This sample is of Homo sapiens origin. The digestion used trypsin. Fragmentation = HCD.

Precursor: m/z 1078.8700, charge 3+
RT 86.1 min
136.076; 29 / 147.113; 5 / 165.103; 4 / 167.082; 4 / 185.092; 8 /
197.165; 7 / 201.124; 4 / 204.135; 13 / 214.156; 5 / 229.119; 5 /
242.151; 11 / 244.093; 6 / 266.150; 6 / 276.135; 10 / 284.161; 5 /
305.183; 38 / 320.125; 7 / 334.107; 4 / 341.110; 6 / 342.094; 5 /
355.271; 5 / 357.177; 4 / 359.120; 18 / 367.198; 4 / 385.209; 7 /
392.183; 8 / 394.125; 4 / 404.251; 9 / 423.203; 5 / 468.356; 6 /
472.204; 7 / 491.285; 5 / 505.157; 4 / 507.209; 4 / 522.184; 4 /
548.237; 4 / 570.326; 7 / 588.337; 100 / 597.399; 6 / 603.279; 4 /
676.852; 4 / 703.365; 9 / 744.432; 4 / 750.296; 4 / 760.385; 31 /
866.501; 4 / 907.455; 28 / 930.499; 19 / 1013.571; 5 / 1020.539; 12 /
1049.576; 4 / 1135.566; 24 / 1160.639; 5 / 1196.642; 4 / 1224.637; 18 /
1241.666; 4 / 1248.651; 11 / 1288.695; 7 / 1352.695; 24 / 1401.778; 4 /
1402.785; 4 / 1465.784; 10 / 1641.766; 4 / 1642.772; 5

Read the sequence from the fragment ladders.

Precursor (3+) at m/z 1078.8700: neutral mass 3233.588 Da.

y series, reading in from the C-terminus, initial value water plus a proton (19.018):
y1 147.113: +128.095 = K
y2 204.135: +57.022 = G
y3 305.183: +101.048 = T
y4 404.251: +99.068 = V
y5 491.285: +87.034 = S
y6 588.337: +97.052 = P
y7 703.365: +115.028 = D
y8 760.385: +57.020 = G
y9 907.455: +147.070 = F
y10 1020.539: +113.084 = L/I
y11 1135.566: +115.027 = D
y12 1248.651: +113.085 = L/I
y? 1641.766: +393.115 = an open gap
From the final y ion to the full peptide (MH+): 1592.83 = an open gap

b series, N-terminal end first, starting from the mass of a proton (1.007):
b? 355.271: +354.264 = an open gap
b? 468.356: +113.085 = L/I
b? 597.399: +129.043 = E
b? 744.432: +147.033 = M(+15.99)
b? 930.499: +186.067 = a gap, perhaps W, or A + D, or E + G
b? 1224.637: +294.138 = possibly F + F
b? 1352.695: +128.058 = Q
b? 1465.784: +113.089 = L/I

Across the two ladders, b 1465.784 to the complement of y 1641.766: 128.05 = Q

Result: [354.264]LEM(+15.99)[186.067][294.138]QLQ[393.115]LDLFGDPSVTGK, incomplete where a mass is shown. I and L are not distinguished.

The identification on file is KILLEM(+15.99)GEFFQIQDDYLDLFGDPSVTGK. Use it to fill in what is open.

Gap 354.264 -> KIL (354.263)
Gap 186.067 -> GE (186.064)
Gap 294.138 -> FF (294.137)
Gap 393.115 -> DDY (393.117)
The whole peptide comes to 3233.584 Da, against 3233.588 measured.

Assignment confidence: near certain, 99%
Peak assignments: 147.113 y1, 204.135 y2, 305.183 y3, 404.251 y4, 491.285 y5, 588.337 y6, 703.365 y7, 760.385 y8, 907.455 y9, 1020.539 y10, 1135.566 y11, 1248.651 y12, 1641.766 y15, 355.271 b3, 468.356 b4, 597.399 b5, 744.432 b6, 930.499 b8, 1224.637 b10, 1352.695 b11, 676.852 b11++, 1465.784 b12, 570.326 y6-H2O, 866.501 b8-CH4SO, 1013.571 b9-CH4SO, 1160.639 b10-CH4SO, 1288.695 b11-CH4SO, 1401.778 b12-CH4SO, 1196.642 a10, 167.082 int. PS-H2O, 185.092 int. PS, 201.124 int. VT, 214.156 int. QI-CO, 229.119 int. LD, 242.151 int. QI, 244.093 int. QD, 266.150 int. PSV-H2O, 276.135 int. FQ, 284.161 int. PSV, 320.125 int. FGD, 334.107 int. EM(+15.99)G, 357.177 int. IQD, 359.120 int. QDD, 385.209 int. PSVT, 392.183 int. DYL, 394.125 int. DDY, 423.203 int. FFQ, 472.204 int. IQDD, 507.209 int. DDYL, 522.184 int. QDDY, 136.076 Imm-Y, 1402.785 b12-CH4SO 13C, 1642.772 y15 13C